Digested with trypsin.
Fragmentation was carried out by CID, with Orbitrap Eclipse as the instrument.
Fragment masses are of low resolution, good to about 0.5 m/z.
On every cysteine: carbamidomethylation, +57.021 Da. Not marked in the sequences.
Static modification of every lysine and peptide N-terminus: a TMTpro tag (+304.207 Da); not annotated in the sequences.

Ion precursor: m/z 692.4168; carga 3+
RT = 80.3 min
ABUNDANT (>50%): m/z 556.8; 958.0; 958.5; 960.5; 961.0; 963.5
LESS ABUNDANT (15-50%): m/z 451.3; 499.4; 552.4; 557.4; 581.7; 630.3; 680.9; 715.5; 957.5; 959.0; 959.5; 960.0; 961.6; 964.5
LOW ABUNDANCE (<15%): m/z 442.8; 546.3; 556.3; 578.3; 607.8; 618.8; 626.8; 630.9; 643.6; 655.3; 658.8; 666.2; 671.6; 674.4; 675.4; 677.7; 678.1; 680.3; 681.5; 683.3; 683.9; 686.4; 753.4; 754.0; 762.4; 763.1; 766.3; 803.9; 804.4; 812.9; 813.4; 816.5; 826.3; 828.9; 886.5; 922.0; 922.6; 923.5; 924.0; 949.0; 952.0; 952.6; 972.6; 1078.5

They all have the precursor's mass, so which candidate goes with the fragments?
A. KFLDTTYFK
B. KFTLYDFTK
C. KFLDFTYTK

C = KFLDFTYTK. b and y ions that find a matching peak: 8 for A, 7 for B and 13 for C.

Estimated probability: 99%
Explained peaks:
* 451.3 = y(1)
* 552.4 = y(2)
* 715.5 = y(3)
* 816.5 = y(4)
* 963.5 = y(5)
* 1078.5 = y(6)
* 442.8 = b(2)²⁺
* 499.4 = b(3)²⁺
* 556.8 = b(4)²⁺
* 630.3 = b(5)²⁺
* 680.9 = b(6)²⁺
* 762.4 = b(7)²⁺
* 813.4 = b(8)²⁺
* 964.5 = y(5) 13C